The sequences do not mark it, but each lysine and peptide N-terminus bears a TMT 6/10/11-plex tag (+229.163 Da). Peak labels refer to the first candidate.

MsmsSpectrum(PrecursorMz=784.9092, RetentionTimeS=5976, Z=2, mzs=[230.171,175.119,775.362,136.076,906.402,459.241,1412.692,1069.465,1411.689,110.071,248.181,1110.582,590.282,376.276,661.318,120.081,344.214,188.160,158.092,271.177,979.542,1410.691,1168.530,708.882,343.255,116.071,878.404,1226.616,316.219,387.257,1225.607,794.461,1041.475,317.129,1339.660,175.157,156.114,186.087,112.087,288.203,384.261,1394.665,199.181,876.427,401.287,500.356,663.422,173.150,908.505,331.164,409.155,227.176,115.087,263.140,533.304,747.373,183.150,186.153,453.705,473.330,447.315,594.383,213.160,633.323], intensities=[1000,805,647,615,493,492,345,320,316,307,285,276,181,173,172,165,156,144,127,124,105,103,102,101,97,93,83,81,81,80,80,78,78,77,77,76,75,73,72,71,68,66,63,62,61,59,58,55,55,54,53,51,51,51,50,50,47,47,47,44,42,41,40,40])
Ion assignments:
tag ion	230.17
y1	175.12
b5	775.36
imm Y	136.08
b6	906.40
b2	459.24
b7	1069.47
y9	1110.58
b3	590.28
b4	661.32
b1	344.21
y1-NH3	158.09
y2-NH3	271.18
y8	979.54
b8	1168.53
a6	878.40
y10 isotope	1226.62
a1	316.22
y10	1225.61
y6	794.46
a7	1041.48
internal-MAN	317.13
internal-AN	186.09
imm R-NH3	112.09
y2	288.20
y3-NH3	384.26
internal-LL-CO	199.18
y3	401.29
y4	500.36
y5	663.42
y7	908.51
internal-NMY	409.16
internal-LL	227.18
internal-YV	263.14
internal-VL	213.16
a4	633.32
Call: NDMANMYVLLR (prob. 0.99)
Mods: only the fixed ones | Elemental formula: C65[13C]4H114N17[15N]O19S2 | Monoisotopic mass: 1567.8054 Da | Precursor mass error: -1.0 ppm | Matched intensity: 69% | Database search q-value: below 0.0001 | From protein: Cullin-2 (CUL2, Q13617) | Residues: 292-302 | Organism: Homo sapiens | Observed mass: 1567.804 Da | Order taken from the database: none

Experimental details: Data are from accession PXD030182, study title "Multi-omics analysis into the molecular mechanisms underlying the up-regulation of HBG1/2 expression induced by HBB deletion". Sample from Homo sapiens. Experimental condition: strain: HUDEP2; material: cells; mixed conditions: wild type and HBB knockout. Proteolytic enzyme: trypsin. Acquired on LTQ Orbitrap with HCD.